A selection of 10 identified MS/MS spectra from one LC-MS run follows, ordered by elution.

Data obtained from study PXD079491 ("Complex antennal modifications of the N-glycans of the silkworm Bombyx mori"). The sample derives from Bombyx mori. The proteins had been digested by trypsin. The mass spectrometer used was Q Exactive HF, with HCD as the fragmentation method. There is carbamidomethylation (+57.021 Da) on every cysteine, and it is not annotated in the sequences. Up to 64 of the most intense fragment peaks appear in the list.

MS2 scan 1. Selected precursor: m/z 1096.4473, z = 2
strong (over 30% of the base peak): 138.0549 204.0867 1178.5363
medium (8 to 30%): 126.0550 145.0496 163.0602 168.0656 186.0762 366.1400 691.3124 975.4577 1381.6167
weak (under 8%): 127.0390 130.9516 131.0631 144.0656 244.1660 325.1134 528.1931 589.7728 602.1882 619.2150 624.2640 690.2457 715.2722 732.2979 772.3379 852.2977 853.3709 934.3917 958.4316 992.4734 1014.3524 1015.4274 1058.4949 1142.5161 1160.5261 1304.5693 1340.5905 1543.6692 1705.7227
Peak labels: 244.1660 y2, 619.2150 b6, 732.2979 b7, 602.1882 b6-NH3, 715.2722 b7-NH3, 138.0549 HexNAc fragment oxonium, 144.0656 HexNAc fragment oxonium, 168.0656 HexNAc-2H2O oxonium, 186.0762 HexNAc-H2O oxonium, 204.0867 HexNAc oxonium, 366.1400 HexHexNAc oxonium, 528.1931 Hex2HexNAc oxonium, 589.7728 Y1^2+, 691.3124 Y2^2+, 772.3379 Y3^2+, 853.3709 Y4^2+, 934.3917 Y5^2+, 975.4577 Y0, 1178.5363 Y1, 1381.6167 Y2, 1543.6692 Y3, 1705.7227 Y4
ID: ADN[Glycan:HexNAc2Hex5]GTCIPK
Estimated confidence: 90%
Matched intensity: 79%
Bond coverage: 2 of 8
Residues the ladder does not order: A1-C6, P8-K9

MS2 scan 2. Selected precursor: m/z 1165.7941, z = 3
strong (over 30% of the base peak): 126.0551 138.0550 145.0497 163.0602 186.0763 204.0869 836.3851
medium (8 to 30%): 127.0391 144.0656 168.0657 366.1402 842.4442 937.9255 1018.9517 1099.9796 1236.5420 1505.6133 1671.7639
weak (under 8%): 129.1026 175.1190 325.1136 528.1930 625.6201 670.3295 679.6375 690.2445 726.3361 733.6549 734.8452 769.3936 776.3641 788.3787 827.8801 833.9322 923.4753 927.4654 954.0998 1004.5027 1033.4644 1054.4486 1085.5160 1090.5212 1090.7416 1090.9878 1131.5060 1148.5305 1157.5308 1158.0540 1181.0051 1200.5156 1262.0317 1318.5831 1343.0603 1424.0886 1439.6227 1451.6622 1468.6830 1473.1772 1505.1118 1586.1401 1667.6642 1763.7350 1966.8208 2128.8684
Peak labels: 175.1190 y1, 670.3295 y5, 769.3936 y6, 927.4654 y8, 1090.5212 y9, 1157.5308 b10, 138.0550 HexNAc fragment oxonium, 144.0656 HexNAc fragment oxonium, 168.0657 HexNAc-2H2O oxonium, 186.0763 HexNAc-H2O oxonium, 204.0869 HexNAc oxonium, 366.1402 HexHexNAc oxonium, 528.1930 Hex2HexNAc oxonium, 625.6201 Y2^3+, 679.6375 Y3^3+, 733.6549 Y4^3+, 734.8452 Y0^2+, 836.3851 Y1^2+, 937.9255 Y2^2+, 1018.9517 Y3^2+, 1099.9796 Y4^2+, 1181.0051 Y5^2+, 1468.6830 Y0, 1671.7639 Y1
ID: YTN[Glycan:HexNAc2Hex10]YSAVQETHR
Estimated confidence: 90%
Matched intensity: 57%
Bond coverage: 6 of 11
Residues the ladder does not order: Y1-N3, S5-A6, Q8-T10

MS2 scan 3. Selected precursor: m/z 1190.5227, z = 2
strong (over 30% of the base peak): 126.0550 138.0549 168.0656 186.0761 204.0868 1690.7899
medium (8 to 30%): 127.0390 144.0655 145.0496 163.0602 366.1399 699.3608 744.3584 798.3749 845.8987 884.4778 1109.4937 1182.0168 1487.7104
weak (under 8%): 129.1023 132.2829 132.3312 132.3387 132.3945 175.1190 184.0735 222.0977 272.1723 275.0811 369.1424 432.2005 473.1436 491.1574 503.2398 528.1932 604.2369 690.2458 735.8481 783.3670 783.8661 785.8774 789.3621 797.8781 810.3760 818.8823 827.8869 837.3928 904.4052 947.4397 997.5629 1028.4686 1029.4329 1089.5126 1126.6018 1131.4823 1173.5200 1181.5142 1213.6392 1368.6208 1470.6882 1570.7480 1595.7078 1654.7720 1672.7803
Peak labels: 175.1190 y1, 272.1723 y2, 432.2005 y3, 503.2398 y4, 699.3608 y6, 884.4778 y8, 997.5629 y9, 1126.6018 y10, 1213.6392 y11, 275.0811 b2, 491.1574 b4, 604.2369 b5, 789.3621 b7, 473.1436 b4-H2O, 138.0549 HexNAc fragment oxonium, 144.0655 HexNAc fragment oxonium, 168.0656 HexNAc-2H2O oxonium, 186.0761 HexNAc-H2O oxonium, 204.0868 HexNAc oxonium, 366.1399 HexHexNAc oxonium, 528.1932 Hex2HexNAc oxonium, 744.3584 Y0^2+, 845.8987 Y1^2+, 947.4397 Y2^2+, 1028.4686 Y3^2+, 1109.4937 Y4^2+, 1487.7104 Y0, 1690.7899 Y1
ID: N[Glycan:HexNAc2Hex3]CSEIGKPVACPR
Estimated confidence: 90%
Matched intensity: 70%
Bond coverage: 9 of 12
Residues the ladder does not order: N1-C2, G6-K7, P8-V9

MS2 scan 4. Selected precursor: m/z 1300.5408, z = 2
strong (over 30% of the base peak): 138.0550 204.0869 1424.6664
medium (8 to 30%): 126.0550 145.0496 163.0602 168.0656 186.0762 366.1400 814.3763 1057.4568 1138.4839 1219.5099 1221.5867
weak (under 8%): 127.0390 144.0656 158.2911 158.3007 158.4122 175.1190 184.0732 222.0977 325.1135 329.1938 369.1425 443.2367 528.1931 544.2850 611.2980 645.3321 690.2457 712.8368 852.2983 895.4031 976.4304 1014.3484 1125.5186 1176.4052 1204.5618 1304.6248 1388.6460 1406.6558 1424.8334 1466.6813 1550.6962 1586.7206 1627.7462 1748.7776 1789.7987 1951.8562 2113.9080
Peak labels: 175.1190 y1, 329.1938 y3, 443.2367 y4, 544.2850 y5, 645.3321 y6, 138.0550 HexNAc fragment oxonium, 144.0656 HexNAc fragment oxonium, 168.0656 HexNAc-2H2O oxonium, 186.0762 HexNAc-H2O oxonium, 204.0869 HexNAc oxonium, 366.1400 HexHexNAc oxonium, 528.1931 Hex2HexNAc oxonium, 611.2980 Y0^2+, 712.8368 Y1^2+, 814.3763 Y2^2+, 895.4031 Y3^2+, 976.4304 Y4^2+, 1057.4568 Y5^2+, 1221.5867 Y0, 1424.6664 Y1, 1627.7462 Y2, 1789.7987 Y3, 1951.8562 Y4, 2113.9080 Y5
ID: LGEYN[Glycan:HexNAc2Hex6]TTNPGR
Estimated confidence: 90%
Matched intensity: 72%
Bond coverage: 5 of 10
Residues the ladder does not order: L1-N5, P9-G10

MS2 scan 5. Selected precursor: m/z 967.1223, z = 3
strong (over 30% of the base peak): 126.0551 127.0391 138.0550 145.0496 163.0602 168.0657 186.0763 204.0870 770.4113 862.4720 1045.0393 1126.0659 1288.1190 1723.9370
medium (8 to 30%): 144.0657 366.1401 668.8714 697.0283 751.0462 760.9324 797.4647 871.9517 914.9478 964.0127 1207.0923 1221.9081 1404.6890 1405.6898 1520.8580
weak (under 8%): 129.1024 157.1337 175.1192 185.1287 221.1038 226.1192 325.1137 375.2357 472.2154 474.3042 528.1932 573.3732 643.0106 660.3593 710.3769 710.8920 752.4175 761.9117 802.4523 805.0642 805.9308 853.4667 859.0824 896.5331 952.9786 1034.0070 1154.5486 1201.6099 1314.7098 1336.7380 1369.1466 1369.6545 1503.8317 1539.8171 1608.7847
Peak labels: 175.1192 y1, 375.2357 y3, 474.3042 y4, 573.3732 y5, 797.4647 y7, 896.5331 y8, 1336.7380 y12, 668.8714 y12^2+, 185.1287 b2, 660.3593 y12-NH3^2+, 157.1337 a2, 138.0550 HexNAc fragment oxonium, 144.0657 HexNAc fragment oxonium, 168.0657 HexNAc-2H2O oxonium, 186.0763 HexNAc-H2O oxonium, 204.0870 HexNAc oxonium, 366.1401 HexHexNAc oxonium, 528.1932 Hex2HexNAc oxonium, 643.0106 Y2^3+, 697.0283 Y3^3+, 751.0462 Y4^3+, 760.9324 Y0^2+, 805.0642 Y5^3+, 862.4720 Y1^2+, 964.0127 Y2^2+, 1045.0393 Y3^2+, 1126.0659 Y4^2+, 1207.0923 Y5^2+, 1520.8580 Y0, 1723.9370 Y1, 226.1192 internal-PQ
ID: IAPQTNVSHVVTVR, glycosylated (about 1378 Da of glycan, composition uncertain)
Estimated confidence: 90%

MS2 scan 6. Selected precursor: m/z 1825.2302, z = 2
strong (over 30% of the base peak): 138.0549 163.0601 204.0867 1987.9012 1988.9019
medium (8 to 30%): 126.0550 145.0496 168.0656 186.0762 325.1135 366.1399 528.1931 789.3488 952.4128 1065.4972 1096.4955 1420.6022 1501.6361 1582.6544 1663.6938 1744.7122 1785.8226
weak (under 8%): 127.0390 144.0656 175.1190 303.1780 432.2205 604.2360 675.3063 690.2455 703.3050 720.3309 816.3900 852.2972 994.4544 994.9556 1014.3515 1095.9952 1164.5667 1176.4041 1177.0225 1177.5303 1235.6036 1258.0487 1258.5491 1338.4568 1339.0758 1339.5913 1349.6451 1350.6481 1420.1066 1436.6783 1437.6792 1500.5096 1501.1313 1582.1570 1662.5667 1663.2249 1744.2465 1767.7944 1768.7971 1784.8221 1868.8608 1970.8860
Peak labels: 175.1190 y1, 303.1780 y2, 432.2205 y3, 675.3063 y5, 789.3488 y6, 952.4128 y7, 1065.4972 y8, 1164.5667 y9, 1235.6036 y10, 1349.6451 y11, 1436.6783 y12, 720.3309 b7, 604.2360 b6-NH3, 703.3050 b7-NH3, 816.3900 b8-NH3, 138.0549 HexNAc fragment oxonium, 144.0656 HexNAc fragment oxonium, 168.0656 HexNAc-2H2O oxonium, 186.0762 HexNAc-H2O oxonium, 204.0867 HexNAc oxonium, 366.1399 HexHexNAc oxonium, 528.1931 Hex2HexNAc oxonium, 994.4544 Y1^2+, 1095.9952 Y2^2+, 1177.0225 Y3^2+, 1258.0487 Y4^2+, 1339.0758 Y5^2+, 1784.8221 Y0, 1987.9012 Y1, 994.9556 Y1^2+ 13C, 1096.4955 Y2^2+ 13C, 1177.5303 Y3^2+ 13C, 1258.5491 Y4^2+ 13C, 1350.6481 y11 13C, 1437.6792 y12 13C, 1785.8226 Y0 13C, 1988.9019 Y1 13C
ID: AN[Glycan:HexNAc2Hex9]YSNAVLYNNEEQR
Estimated confidence: 90%
Matched intensity: 70%
Bond coverage: 11 of 14
Residues the ladder does not order: A1-Y3, N11-E12

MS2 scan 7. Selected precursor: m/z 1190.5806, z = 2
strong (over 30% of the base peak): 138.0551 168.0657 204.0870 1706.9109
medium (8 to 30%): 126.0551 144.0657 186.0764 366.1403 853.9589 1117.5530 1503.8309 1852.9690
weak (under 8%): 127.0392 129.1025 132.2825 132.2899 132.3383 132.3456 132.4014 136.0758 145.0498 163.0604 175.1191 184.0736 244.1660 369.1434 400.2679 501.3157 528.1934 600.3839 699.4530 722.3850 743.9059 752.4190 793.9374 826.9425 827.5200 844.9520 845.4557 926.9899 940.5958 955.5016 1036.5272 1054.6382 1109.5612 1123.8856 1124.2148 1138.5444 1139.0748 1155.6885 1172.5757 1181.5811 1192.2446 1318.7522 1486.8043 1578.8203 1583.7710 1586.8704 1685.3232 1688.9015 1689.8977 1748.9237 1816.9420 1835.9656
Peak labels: 244.1660 y2, 400.2679 y3, 501.3157 y4, 600.3839 y5, 699.4530 y6, 827.5200 y7, 940.5958 y8, 1054.6382 y9, 1155.6885 y10, 1318.7522 y11, 129.1025 y1-H2O, 138.0551 HexNAc fragment oxonium, 144.0657 HexNAc fragment oxonium, 168.0657 HexNAc-2H2O oxonium, 186.0764 HexNAc-H2O oxonium, 204.0870 HexNAc oxonium, 366.1403 HexHexNAc oxonium, 528.1934 Hex2HexNAc oxonium, 752.4190 Y0^2+, 853.9589 Y1^2+, 926.9899 Y1+Fuc^2+, 955.5016 Y2^2+, 1036.5272 Y3^2+, 1117.5530 Y4^2+, 1503.8309 Y0, 1706.9109 Y1, 1852.9690 Y1+Fuc, 136.0758 immonium Y
ID: AN[Glycan:HexNAc2Hex2Fuc1]YTNLQVVTRPK
Estimated confidence: 90%
Matched intensity: 79%
Bond coverage: 10 of 12
Residues the ladder does not order: A1-N2, P12-K13

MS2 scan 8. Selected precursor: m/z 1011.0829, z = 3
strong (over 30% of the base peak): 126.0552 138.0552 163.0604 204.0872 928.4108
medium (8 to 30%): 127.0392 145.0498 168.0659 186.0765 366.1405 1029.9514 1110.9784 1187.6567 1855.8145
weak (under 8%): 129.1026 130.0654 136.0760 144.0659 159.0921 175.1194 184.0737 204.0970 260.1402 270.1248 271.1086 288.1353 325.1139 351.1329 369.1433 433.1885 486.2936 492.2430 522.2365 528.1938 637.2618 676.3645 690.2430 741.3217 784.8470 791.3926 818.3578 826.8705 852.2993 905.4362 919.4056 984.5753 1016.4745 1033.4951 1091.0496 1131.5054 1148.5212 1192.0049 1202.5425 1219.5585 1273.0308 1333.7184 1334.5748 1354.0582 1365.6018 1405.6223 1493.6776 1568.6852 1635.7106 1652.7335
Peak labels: 175.1194 y1, 1016.4745 y9, 1131.5054 y10, 1202.5425 y11, 1365.6018 y12, 288.1353 b2, 522.2365 b4, 637.2618 b5, 928.4108 y8-NH3, 270.1248 b2-H2O, 433.1885 b3-H2O, 260.1402 a2, 138.0552 HexNAc fragment oxonium, 144.0659 HexNAc fragment oxonium, 168.0659 HexNAc-2H2O oxonium, 186.0765 HexNAc-H2O oxonium, 204.0872 HexNAc oxonium, 366.1405 HexHexNAc oxonium, 528.1938 Hex2HexNAc oxonium, 826.8705 Y0^2+, 1029.9514 Y2^2+, 1110.9784 Y3^2+, 1192.0049 Y4^2+, 1273.0308 Y5^2+, 1652.7335 Y0, 1855.8145 Y1, 136.0760 immonium Y, 159.0921 immonium W
ID: WTYADADQNDALNR carrying about 1379 Da of N-glycan of unsettled composition
Estimated confidence: 90%

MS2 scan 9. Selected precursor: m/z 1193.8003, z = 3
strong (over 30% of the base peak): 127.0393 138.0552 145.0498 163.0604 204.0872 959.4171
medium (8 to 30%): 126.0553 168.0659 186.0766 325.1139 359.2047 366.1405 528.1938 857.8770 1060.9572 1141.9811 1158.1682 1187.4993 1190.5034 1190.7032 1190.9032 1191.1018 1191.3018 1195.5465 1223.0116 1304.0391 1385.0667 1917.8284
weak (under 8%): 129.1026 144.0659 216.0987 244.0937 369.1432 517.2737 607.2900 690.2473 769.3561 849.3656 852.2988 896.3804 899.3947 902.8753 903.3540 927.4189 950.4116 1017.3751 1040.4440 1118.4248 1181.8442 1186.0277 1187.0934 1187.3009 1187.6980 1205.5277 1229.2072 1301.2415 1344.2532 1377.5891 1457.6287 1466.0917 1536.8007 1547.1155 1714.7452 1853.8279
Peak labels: 359.2047 y3, 607.2900 y5, 896.3804 y8, 138.0552 HexNAc fragment oxonium, 144.0659 HexNAc fragment oxonium, 168.0659 HexNAc-2H2O oxonium, 186.0766 HexNAc-H2O oxonium, 204.0872 HexNAc oxonium, 366.1405 HexHexNAc oxonium, 528.1938 Hex2HexNAc oxonium, 857.8770 Y0^2+, 959.4171 Y1^2+, 1060.9572 Y2^2+, 1141.9811 Y3^2+, 1223.0116 Y4^2+, 1304.0391 Y5^2+, 1714.7452 Y0, 1917.8284 Y1
ID: IPTDMFN[Glycan:HexNAc2Hex9]SSDTM[Oxidation]PSR
Estimated confidence: 90%
Matched intensity: 47%
Bond coverage: 3 of 14
Residues the ladder does not order: I1-N7, S8-D10, T11-M12, P13-R15

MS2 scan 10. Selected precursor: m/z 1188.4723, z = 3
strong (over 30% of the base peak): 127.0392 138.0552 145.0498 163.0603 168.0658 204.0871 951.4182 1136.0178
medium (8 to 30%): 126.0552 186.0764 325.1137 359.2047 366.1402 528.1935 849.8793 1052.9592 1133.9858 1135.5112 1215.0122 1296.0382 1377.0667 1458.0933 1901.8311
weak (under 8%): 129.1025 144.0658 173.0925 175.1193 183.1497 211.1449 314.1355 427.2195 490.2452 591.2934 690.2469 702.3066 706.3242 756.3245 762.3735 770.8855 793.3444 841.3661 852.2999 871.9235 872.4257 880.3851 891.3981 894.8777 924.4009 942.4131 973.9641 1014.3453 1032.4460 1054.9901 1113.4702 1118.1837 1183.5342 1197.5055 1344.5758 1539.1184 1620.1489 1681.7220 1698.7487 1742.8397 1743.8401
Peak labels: 175.1193 y1, 359.2047 y3, 490.2452 y4, 591.2934 y5, 706.3242 y6, 880.3851 y8, 211.1449 b2, 427.2195 b4, 183.1497 a2, 138.0552 HexNAc fragment oxonium, 144.0658 HexNAc fragment oxonium, 168.0658 HexNAc-2H2O oxonium, 186.0764 HexNAc-H2O oxonium, 204.0871 HexNAc oxonium, 366.1402 HexHexNAc oxonium, 528.1935 Hex2HexNAc oxonium, 702.3066 Y2^3+, 756.3245 Y3^3+, 849.8793 Y0^2+, 951.4182 Y1^2+, 1052.9592 Y2^2+, 1133.9858 Y3^2+, 1215.0122 Y4^2+, 1296.0382 Y5^2+, 1698.7487 Y0, 1901.8311 Y1, 314.1355 internal-PTD
ID: IPTDMFN[Glycan:HexNAc2Hex9]SSDTMPSR
Estimated confidence: 90%
Matched intensity: 58%
Bond coverage: 8 of 14
Residues the ladder does not order: I1-P2, T3-D4, M5-N7, P13-S14